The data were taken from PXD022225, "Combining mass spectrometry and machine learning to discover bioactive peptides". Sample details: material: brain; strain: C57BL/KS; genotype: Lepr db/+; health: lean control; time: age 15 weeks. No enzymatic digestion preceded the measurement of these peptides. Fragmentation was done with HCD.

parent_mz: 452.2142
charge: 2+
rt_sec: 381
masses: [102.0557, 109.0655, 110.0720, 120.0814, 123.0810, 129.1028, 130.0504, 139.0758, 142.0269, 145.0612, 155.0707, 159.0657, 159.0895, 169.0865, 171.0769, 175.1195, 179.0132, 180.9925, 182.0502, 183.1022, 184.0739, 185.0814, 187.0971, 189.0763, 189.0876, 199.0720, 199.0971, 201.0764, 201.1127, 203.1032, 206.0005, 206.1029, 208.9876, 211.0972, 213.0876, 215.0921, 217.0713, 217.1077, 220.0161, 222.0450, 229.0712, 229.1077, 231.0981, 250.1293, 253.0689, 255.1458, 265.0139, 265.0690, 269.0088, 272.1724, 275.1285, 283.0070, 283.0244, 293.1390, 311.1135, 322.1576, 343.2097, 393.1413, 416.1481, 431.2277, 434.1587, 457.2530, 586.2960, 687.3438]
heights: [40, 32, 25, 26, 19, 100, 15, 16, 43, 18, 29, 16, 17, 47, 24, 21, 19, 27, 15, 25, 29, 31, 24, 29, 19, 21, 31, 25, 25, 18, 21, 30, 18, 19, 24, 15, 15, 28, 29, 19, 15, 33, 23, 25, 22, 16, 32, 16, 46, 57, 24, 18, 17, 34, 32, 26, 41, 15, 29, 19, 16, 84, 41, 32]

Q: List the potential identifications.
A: ESTENAPR, secure

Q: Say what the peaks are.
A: 102.0557 -> a1 | 175.1195 -> y1 | 189.0876 -> a2 | 199.0720 -> b2-H2O | 255.1458 -> y2-NH3 | 272.1724 -> y2 | 343.2097 -> y3 | 457.2530 -> y4 | 586.2960 -> y5 | 687.3438 -> y6

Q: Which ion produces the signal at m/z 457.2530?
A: m/z 457.2530 is labelled y4, which refers to the last 4 residues (NAPR), charge 1+.

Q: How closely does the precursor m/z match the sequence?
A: Calculation gives m/z 452.2120, hence an error of +4.9 ppm.